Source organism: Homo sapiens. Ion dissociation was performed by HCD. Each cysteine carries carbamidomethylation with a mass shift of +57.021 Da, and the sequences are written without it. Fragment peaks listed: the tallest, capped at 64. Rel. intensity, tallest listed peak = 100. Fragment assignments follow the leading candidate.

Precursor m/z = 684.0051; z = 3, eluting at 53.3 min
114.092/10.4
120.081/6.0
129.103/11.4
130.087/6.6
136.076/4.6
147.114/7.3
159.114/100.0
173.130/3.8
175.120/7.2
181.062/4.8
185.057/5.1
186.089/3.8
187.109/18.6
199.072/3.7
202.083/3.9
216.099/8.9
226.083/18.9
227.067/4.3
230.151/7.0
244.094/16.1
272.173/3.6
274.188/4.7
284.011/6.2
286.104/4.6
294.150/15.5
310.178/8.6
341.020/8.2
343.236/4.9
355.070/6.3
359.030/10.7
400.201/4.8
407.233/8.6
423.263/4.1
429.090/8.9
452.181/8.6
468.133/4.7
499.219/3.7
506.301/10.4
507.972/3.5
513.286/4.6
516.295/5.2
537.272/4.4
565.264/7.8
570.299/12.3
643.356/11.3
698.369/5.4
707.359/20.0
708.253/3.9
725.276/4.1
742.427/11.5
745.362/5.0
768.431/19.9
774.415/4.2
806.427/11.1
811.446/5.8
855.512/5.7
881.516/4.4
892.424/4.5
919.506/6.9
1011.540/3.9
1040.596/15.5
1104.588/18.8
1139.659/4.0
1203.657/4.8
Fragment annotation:
159.114 → a2
707.359 → y5
226.083 → internal NE-H2O
1104.588 → y9
187.109 → b2
244.094 → internal NE
1040.596 → y9-CH4SO
294.150 → y2
570.299 → y4
742.427 → y6-CH4SO
129.103 → y1-H2O
643.356 → y5-CH4SO
806.427 → y6
506.301 → y4-CH4SO
216.099 → internal NE-CO
407.233 → y3
147.114 → y1
230.151 → y2-CH4SO
919.506 → y7
130.087 → y1-NH3
855.512 → y7-CH4SO
343.236 → y3-CH4SO
400.201 → internal VHY
1203.657 → y10
513.286 → internal IVHY
136.076 → immonium Y
1139.659 → y10-CH4SO
202.083 → internal NS
186.089 → internal GQ
Peptide: SVNENSDTVGQIVHYIM[Oxidation]K
How sure: 99%
Molecular formula: C87H140N24O31S; Bonds covered: 10 of 17